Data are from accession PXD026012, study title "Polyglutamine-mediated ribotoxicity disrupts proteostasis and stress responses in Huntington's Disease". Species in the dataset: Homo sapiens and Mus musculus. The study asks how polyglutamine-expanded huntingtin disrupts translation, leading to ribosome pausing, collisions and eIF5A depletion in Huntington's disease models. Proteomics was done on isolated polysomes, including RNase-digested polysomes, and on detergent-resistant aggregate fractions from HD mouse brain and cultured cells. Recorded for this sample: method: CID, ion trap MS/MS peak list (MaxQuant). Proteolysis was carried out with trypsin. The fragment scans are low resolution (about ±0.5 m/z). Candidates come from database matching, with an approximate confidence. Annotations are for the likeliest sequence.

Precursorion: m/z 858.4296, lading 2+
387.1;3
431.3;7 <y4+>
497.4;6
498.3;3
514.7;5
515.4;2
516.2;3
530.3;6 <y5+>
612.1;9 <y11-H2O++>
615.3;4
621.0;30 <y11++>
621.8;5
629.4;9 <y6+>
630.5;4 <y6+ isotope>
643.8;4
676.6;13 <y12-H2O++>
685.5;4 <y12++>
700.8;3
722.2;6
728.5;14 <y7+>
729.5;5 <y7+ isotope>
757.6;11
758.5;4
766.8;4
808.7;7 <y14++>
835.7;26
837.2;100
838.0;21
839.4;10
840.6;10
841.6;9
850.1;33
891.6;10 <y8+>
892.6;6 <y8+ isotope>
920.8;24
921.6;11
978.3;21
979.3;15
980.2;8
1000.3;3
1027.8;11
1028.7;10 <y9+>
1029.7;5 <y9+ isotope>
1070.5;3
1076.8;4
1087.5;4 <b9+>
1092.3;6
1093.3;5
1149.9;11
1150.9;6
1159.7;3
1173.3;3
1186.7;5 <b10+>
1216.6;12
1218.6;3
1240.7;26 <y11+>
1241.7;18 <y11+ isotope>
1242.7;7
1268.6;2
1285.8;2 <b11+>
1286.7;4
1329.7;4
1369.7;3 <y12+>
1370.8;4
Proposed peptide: [Carbamyl]-GFVEPDHYVVVGAQR (medium)
Neutral mass: 1714.845 Da